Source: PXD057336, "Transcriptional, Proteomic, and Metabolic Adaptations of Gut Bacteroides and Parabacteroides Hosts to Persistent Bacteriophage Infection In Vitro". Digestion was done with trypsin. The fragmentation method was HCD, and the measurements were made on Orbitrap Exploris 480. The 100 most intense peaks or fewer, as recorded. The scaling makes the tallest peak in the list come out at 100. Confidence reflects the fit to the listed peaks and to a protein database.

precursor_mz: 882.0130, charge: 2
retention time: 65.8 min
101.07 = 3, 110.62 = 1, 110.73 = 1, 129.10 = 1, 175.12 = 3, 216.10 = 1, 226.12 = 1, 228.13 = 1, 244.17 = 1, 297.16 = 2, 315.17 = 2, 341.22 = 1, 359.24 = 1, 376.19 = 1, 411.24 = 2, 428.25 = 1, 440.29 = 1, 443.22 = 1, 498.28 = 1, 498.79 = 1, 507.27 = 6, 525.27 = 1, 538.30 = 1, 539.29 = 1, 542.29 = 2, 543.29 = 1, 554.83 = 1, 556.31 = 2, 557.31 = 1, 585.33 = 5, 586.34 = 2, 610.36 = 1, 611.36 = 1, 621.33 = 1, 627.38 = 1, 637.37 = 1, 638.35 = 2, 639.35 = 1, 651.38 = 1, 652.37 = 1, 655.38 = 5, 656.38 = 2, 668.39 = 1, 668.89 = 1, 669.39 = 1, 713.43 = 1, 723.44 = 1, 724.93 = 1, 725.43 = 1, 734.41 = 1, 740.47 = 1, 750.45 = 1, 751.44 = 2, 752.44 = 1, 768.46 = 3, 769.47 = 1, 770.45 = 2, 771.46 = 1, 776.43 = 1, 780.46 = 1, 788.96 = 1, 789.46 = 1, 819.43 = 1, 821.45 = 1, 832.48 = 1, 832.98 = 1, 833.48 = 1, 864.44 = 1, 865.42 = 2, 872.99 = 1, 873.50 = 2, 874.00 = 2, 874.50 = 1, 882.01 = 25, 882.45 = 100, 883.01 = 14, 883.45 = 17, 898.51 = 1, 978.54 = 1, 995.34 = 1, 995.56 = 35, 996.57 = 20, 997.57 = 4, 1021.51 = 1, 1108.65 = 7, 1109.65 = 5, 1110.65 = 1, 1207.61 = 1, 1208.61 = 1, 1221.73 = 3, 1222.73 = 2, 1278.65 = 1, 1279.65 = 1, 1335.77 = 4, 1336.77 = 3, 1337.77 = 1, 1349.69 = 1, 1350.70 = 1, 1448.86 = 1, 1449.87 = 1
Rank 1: VSQLNLLPQGKPEALR, 99%
Formula: C78H135N23O23
Calculated monoisotopic mass: 1762.0101 Da
Matched intensity: 52%
Cleavages seen: 13 of 15
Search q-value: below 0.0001
Order not shown by the fragments: P12-E13, A14-L15
Fragment matches:
- Q immonium, 101.07
- y1, 175.12
- int SQ, 216.10
- int PQ, 226.12
- int LN, 228.13
- b3-18, 297.16
- b3, 315.17
- int LNL, 341.22
- y3, 359.24
- int PQGK, 411.24
- b4, 428.25
- int SQLN, 443.22
- y9^2, 498.28
- y9^2 isotope, 498.79
- b5-17, 525.27
- b5, 542.29
- b5 isotope, 543.29
- y10^2, 554.83
- y5, 585.33
- y5 isotope, 586.34
- a6, 627.38
- b6-18, 637.37
- b6-17, 638.35
- b6-17 isotope, 639.35
- b6, 655.38
- b6 isotope, 656.38
- y12^2, 668.39
- y12^2 isotope, 668.89
- y6, 713.43
- y13^2, 724.93
- y13^2 isotope, 725.43
- a7, 740.47
- b7-18, 750.45
- b7-17, 751.44
- b7-17 isotope, 752.44
- b7, 768.46
- b7 isotope, 769.47
- y7, 770.45
- y7 isotope, 771.46
- y14^2, 788.96
- y14^2 isotope, 789.46
- y15^2, 832.48
- y15^2 isotope, 832.98
- y15^2 2nd isotope, 833.48
- p-17^2, 873.50
- p-17^2 isotope, 874.00
- p-17^2 2nd isotope, 874.50
- p^2, 882.01
- y8, 898.51
- y9-17, 978.54
- y9, 995.56
- y9 isotope, 996.57
- y9 2nd isotope, 997.57
- y10, 1108.65
- y10 isotope, 1109.65
- y10 2nd isotope, 1110.65
- y11, 1221.73
- y11 isotope, 1222.73
- y12, 1335.77
- y12 isotope, 1336.77
- y12 2nd isotope, 1337.77
- y13, 1448.86
- y13 isotope, 1449.87